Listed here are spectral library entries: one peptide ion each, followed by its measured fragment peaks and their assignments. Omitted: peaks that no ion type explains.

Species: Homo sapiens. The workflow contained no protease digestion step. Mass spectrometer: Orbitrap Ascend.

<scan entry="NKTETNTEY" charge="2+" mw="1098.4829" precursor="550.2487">
<mzs>136.076 182.081 203.103 213.087 216.098 226.119 231.098 243.146 293.113 344.193 450.706 473.236 556.271 574.286 671.298 688.331 771.363 772.356 789.383 900.404 901.391 918.414</mzs>
<intensities>82.5 100.0 14.8 10.7 7.0 15.6 18.9 14.1 61.1 8.3 17.2 12.1 8.7 11.1 11.3 20.6 69.8 11.1 50.0 26.6 29.6 69.4</intensities>
<ann>"Imm-Y" "y1" "int(TE-CO)" "int(TE-H2O)" "int(TN)" "b2-NH3" "int(TE)" "b2" "y2-H2O" "b3" "b8-H2O++" "b4" "b5-H2O" "b5" "b6-NH3" "b6" "b7-H2O" "b7-NH3" "b7" "b8-H2O" "b8-NH3" "b8"</ann>
</scan>
Match confidence: confident, 99%

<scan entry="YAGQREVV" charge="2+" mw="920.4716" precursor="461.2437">
<mzs>118.086 129.066 136.076 186.087 207.113 235.108 292.130 342.189 413.225 471.232 502.301 630.357 677.340 687.379 705.331 758.416 804.403</mzs>
<intensities>1.4 1.3 57.1 1.4 40.6 8.0 1.3 1.4 1.7 2.8 3.4 2.8 3.3 100.0 10.1 59.9 5.2</intensities>
<ann>"y1" "int(AG)" "Imm-Y" "int(GQ)" "a2" "b2" "b3" "int(GQR)" "int(AGQR)" "int(GQRE)" "y4" "y5" "a6" "y6" "b6" "y7" "b7"</ann>
</scan>
Match confidence: confident, 99%

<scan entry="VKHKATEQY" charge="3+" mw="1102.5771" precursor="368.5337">
<mzs>110.071 136.076 182.081 228.170 293.114 324.203 333.209 337.199 347.218 388.724 453.247 461.760 794.453</mzs>
<intensities>14.6 100.0 28.7 9.8 5.8 7.7 6.3 5.9 3.7 6.6 5.5 4.7 25.3</intensities>
<ann>"Imm-H" "Imm-Y" "y1" "b2" "y2-NH3" "b6-H2O++" "b6++" "int(HKA)" "b3-H2O" "b7-H2O++" "b8-NH3++" "b8++" "b7"</ann>
</scan>
Match confidence: confident, 99%